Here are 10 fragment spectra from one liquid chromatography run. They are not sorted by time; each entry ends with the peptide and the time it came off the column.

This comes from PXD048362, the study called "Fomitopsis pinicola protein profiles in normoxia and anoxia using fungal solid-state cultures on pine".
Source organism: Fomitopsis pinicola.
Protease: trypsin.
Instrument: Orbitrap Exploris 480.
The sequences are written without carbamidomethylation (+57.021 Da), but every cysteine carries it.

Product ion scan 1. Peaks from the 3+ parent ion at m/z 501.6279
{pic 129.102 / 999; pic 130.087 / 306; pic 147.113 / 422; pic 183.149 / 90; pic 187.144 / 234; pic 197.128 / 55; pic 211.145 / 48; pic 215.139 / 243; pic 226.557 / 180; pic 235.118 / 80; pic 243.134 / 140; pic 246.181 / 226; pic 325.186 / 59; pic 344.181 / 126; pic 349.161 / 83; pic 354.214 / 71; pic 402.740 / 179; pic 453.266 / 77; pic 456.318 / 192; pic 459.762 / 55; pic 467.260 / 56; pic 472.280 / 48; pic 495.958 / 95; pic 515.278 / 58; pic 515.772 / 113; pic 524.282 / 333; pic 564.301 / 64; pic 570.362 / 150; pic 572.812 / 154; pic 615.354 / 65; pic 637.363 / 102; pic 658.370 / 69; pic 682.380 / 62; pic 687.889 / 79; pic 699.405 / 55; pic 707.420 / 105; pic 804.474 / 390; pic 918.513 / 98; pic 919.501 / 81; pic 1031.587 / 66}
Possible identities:
1) KTLELNPHNPIVK [firm, 99%]
Annotated peaks:
y1-H2O	129.102
y1	147.113
y7	804.474
b9(2+)	524.282
y1-NH3	130.087
internal-TL	215.139
internal-TL-CO	187.144
y2	246.181
y4	456.318
y7(2+)	402.740
b10(2+)	572.812
y5	570.362
internal-LE	243.134
internal-TLE	344.181
b9-NH3(2+)	515.772
y6	707.420
y11(2+)	637.363
y8	918.513
parent-NH3(3+)	495.958
internal-PI-CO	183.149
internal-NPH	349.161
internal-PH	235.118
y12(2+)	687.889
y6(2+)	354.214
internal-PHNPIV	658.370
b10-NH3(2+)	564.301
b6-NH3	682.380
internal-LNP	325.186
b9-H2O(2+)	515.278
b8(2+)	467.260
b6	699.405
y8(2+)	459.762
internal-TL-H2O	197.128
b4	472.280
internal-PI	211.145
tR = 28.2 min

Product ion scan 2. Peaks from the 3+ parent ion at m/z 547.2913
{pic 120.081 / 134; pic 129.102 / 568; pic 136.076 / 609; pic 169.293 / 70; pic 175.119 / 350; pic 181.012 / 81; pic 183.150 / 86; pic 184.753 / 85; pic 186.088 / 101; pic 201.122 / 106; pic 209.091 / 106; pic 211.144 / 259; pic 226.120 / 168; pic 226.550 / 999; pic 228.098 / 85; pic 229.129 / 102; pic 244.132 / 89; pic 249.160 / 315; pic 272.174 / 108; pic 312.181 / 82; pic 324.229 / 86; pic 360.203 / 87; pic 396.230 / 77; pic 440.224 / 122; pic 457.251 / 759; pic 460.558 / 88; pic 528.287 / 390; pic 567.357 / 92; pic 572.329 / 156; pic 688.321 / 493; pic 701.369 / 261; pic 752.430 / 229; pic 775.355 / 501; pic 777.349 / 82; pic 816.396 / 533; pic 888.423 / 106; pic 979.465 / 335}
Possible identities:
1) DKPLIGQLSCAPNAR [firm, 98%]
Annotated peaks:
y4	457.251
y7	775.355
y6	688.321
y5	528.287
y1	175.119
b7	752.430
b2-H2O	226.120
y4-NH3	440.224
y8	888.423
y4(2+)	229.129
b5	567.357
b2	244.132
y3	360.203
internal-PLI	324.229
tR = 42.5 min

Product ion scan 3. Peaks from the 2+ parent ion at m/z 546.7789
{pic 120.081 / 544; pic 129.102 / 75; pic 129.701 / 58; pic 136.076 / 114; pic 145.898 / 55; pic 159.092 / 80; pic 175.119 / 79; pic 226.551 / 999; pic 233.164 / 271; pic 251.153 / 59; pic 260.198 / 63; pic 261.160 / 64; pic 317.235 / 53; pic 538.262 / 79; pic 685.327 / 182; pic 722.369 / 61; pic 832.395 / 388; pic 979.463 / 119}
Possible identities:
1) LFFFEYAR [firm, 99%]
Annotated peaks:
Imm-F	120.081
y6	832.395
a2	233.164
y5	685.327
y7	979.463
Imm-Y	136.076
y4	538.262
y1	175.119
b2	261.160
tR = 82.8 min

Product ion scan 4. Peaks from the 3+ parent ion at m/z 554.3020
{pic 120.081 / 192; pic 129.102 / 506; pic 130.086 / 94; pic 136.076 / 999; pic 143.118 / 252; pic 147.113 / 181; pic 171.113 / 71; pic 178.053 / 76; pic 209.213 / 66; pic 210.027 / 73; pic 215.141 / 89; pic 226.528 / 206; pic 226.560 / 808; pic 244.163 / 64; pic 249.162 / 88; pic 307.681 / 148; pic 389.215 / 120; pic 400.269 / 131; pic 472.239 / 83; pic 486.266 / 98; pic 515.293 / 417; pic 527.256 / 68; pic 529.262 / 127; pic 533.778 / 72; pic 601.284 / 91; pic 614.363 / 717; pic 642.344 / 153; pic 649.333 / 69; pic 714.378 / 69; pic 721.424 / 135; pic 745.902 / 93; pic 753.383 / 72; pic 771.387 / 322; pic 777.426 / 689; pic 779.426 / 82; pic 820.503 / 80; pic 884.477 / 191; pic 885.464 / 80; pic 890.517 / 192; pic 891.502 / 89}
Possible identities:
1) GLKDDLELYVDRPK [firm, 99%]
Annotated peaks:
Imm-Y	136.076
y5	614.363
y6	777.426
y1-H2O	129.102
y4	515.293
b7	771.387
a2	143.118
y7	890.517
b8	884.477
y1	147.113
b6	642.344
y5(2+)	307.681
y3	400.269
b5	529.262
y6(2+)	389.215
y1-NH3	130.086
y12(2+)	745.902
internal-LKDD	472.239
b7-H2O	753.383
b2	171.113
y2	244.163
tR = 54.3 min

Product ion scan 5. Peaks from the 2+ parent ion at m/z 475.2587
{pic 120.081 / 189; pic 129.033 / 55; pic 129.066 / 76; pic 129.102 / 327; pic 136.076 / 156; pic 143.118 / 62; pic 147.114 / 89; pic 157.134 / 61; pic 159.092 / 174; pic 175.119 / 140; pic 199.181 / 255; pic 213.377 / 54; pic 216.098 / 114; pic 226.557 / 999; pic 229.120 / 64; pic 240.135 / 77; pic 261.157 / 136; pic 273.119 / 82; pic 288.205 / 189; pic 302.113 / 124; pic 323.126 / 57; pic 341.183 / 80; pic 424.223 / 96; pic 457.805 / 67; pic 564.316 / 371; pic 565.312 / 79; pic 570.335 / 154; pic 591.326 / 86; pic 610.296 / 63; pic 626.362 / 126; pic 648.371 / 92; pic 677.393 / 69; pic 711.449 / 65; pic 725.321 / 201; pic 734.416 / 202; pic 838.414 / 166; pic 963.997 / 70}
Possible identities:
1) TNGIFELR [firm, 99%]
Annotated peaks:
y4	564.316
y6	734.416
Imm-F	120.081
y2	288.205
y1	175.119
b2	216.098
b3	273.119
y5	677.393
Probably co-isolated: ILDWYNK, 2+, precursor 476.25. Ions: y1 147.114, y2 261.157, y3 424.223, y4 610.296, y5 725.321, y6 838.414
tR = 53.3 min

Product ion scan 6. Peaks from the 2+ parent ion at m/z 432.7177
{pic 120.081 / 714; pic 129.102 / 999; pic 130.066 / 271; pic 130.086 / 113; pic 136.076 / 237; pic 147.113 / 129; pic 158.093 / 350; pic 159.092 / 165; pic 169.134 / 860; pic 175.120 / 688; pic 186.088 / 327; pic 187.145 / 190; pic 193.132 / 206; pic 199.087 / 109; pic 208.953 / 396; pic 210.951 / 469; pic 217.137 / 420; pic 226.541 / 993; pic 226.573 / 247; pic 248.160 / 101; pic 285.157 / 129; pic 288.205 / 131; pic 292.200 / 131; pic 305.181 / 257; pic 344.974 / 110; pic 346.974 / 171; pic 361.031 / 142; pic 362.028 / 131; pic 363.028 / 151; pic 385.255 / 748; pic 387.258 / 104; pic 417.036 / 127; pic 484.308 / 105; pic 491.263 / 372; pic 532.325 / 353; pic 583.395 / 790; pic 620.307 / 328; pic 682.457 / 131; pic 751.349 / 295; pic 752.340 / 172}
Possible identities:
1) LMEWGTK [firm, 99%]
Annotated peaks:
y1-H2O	129.102
a2	217.137
y4	491.263
y5	620.307
y6	751.349
y3	305.181
Imm-W	159.092
y1	147.113
y1-NH3	130.086
y2	248.160
tR = 37.6 min

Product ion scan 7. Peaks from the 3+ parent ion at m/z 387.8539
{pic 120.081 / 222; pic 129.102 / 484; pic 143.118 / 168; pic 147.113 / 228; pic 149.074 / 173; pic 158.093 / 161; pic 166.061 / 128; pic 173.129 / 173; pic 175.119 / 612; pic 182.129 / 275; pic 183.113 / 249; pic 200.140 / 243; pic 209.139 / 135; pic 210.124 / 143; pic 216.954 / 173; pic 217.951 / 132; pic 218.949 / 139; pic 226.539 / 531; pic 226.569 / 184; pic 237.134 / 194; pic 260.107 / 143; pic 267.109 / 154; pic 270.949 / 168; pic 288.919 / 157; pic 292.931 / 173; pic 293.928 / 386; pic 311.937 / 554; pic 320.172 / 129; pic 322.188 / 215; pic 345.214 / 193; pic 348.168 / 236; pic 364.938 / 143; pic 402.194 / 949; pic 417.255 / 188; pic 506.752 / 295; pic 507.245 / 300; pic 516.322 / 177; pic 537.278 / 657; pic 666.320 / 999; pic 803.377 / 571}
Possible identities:
1) MQVHESQFR [firm, 99%]
Annotated peaks:
y5	666.320
y6(2+)	402.194
y4	537.278
y1	175.119
y6	803.377
y8-NH3(2+)	507.245
y8-H2O(2+)	506.752
Imm-F	120.081
y2	322.188
internal-VH	237.134
y1-NH3	158.093
internal-HE	267.109
b2	260.107
internal-VH-CO	209.139
tR = 18.0 min

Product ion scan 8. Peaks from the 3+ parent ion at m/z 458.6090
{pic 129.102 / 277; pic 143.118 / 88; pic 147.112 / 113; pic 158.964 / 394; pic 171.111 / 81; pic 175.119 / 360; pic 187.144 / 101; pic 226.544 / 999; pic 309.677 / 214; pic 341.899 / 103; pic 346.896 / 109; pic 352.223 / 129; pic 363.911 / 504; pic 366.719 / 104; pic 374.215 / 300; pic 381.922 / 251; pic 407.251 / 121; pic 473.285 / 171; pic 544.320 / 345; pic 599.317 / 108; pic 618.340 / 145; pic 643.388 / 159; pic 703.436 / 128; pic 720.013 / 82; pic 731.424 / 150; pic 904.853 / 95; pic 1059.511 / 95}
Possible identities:
1) IRHPGGIVAVGAAR [firm, 99%]
Annotated peaks:
y1	175.119
y6	544.320
y4	374.215
b6(2+)	309.677
y5	473.285
y7	643.388
b7	731.424
b6	618.340
a7	703.436
b3	407.251
tR = 19.9 min

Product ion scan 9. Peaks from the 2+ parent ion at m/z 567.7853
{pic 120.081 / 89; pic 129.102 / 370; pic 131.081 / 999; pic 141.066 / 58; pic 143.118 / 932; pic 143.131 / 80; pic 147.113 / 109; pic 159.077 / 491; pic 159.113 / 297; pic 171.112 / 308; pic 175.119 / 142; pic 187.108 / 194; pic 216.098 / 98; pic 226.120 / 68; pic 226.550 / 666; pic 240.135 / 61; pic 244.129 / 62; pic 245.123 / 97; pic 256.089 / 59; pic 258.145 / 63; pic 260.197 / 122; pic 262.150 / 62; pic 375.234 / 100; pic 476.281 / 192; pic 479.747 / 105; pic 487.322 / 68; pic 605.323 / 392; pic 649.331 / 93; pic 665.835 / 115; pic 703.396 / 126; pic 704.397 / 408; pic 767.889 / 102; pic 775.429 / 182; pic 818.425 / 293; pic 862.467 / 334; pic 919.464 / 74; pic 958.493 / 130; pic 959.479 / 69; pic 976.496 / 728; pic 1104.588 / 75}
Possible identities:
1) SAGTDTDNILK [firm, 99%]
Annotated peaks:
a2	131.081
y9	976.496
b2	159.077
y1-H2O	129.102
y7	818.425
y9-H2O	958.493
y6	703.396
y2	260.197
y1	147.113
y9-H2O(2+)	479.747
b3	216.098
y8	919.464
y9-NH3	959.479
y4	487.322
b2-H2O	141.066
tR = 27.8 min

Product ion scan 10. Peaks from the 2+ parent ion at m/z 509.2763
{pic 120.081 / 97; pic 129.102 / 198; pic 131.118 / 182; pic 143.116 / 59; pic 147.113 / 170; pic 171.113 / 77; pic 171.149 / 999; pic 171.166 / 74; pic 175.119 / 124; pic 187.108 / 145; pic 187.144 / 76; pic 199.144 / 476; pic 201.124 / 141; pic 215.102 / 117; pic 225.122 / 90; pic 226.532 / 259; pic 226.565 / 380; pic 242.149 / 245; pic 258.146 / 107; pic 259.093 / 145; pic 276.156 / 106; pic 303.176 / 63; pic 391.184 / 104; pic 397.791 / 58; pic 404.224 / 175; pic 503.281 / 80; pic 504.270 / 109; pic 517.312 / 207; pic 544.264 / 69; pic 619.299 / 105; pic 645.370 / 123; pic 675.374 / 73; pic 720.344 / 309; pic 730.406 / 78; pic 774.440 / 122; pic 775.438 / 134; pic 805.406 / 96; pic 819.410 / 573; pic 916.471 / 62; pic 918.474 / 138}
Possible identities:
1) VVVTDLDEK [firm, 99%]
Annotated peaks:
a2	171.149
y7	819.410
b2	199.144
y6	720.344
y1-H2O	129.102
y1	147.113
internal-VT	201.124
y8	918.474
y4	504.270
y2-H2O	258.146
y2	276.156
y5	619.299
y3	391.184
tR = 30.5 min